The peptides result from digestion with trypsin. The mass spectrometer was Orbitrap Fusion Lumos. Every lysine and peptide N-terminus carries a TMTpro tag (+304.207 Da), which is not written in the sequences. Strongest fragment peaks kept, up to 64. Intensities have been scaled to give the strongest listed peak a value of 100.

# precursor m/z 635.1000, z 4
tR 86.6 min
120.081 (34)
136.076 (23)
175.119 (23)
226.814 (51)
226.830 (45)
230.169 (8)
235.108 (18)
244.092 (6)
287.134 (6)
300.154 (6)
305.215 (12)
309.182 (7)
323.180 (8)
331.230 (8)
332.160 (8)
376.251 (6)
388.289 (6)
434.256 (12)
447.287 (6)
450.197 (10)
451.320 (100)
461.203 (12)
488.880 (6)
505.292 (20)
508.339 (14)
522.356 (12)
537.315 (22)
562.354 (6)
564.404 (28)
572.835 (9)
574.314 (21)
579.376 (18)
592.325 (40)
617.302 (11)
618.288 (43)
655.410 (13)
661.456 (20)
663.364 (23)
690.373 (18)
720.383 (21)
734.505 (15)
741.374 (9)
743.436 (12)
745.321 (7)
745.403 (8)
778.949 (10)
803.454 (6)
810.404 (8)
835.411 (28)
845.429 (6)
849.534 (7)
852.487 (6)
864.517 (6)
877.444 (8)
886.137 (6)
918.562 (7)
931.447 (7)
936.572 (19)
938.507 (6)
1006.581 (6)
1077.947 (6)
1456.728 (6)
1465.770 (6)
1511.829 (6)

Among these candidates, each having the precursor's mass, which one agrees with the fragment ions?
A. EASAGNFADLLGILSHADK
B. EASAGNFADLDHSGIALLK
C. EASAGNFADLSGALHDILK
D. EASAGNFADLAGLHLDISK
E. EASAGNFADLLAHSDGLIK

E: EASAGNFADLLAHSDGLIK. b and y ions with a match: 10 for A, 10 for B, 10 for C, 9 for D and 15 for E.

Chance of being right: 99%
Fragment matches: 451.320 is y1 | 592.325 is b3 | 120.081 is imm(F) | 564.404 is y2 | 663.364 is b4 | 537.315 is y7++ | 574.314 is b3-H2O | 720.383 is b5 | 505.292 is b2 | 936.572 is y6 | 734.505 is y4 | 305.215 is tag ion | 434.256 is b1 | 743.436 is y11++ | 778.949 is y12++ | 572.835 is y8++ | 918.562 is y6-H2O | 849.534 is y5 | 852.487 is y13++ | 300.154 is int. ADL | 287.134 is int. ASAG